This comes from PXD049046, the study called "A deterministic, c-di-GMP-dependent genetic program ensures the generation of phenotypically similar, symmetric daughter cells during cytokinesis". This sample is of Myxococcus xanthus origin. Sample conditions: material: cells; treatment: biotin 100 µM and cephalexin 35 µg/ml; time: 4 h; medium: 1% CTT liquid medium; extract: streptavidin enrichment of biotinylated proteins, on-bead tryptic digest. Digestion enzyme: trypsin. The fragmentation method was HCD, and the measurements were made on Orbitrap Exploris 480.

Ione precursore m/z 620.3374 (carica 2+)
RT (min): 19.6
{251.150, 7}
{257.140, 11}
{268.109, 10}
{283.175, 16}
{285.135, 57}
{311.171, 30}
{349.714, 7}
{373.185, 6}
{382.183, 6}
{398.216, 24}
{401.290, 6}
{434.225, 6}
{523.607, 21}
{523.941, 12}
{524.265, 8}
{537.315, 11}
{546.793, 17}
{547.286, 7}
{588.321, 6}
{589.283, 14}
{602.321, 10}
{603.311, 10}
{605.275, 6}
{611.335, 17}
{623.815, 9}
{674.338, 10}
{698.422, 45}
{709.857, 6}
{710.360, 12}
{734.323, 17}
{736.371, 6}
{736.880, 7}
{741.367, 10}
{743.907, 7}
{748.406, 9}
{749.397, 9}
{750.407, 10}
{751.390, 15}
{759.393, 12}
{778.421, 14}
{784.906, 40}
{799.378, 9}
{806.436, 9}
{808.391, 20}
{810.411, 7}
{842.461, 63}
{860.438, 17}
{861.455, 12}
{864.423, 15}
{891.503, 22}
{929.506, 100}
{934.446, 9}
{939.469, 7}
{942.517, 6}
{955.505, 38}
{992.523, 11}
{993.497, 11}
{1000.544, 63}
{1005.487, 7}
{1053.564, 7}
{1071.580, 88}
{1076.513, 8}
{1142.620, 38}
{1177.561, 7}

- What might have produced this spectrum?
  1) PAAASGSPAELLR (prob. 0.99)

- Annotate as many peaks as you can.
  929.506 y9+ | 1071.580 y11+ | 1000.544 y10+ | 698.422 y6+ | 1142.620 y12+ | 311.171 b4+ | 611.335 parent-H2O++ | 283.175 a4+ | 1053.564 y11-H2O+ | 349.714 y6++ | 401.290 y3+

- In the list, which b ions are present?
  b4.

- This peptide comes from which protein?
  General secretion pathway protein GspE (BHS09_23055, A0AAE6G2R8), residues 202 to 214 (not unique: other genes encoding it, 1).

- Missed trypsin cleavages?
  Missed sites: 0.

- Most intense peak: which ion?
  The peak at m/z 929.506 is the ion y9+, which here means the last 9 residues (SGSPAELLR), charge 1+.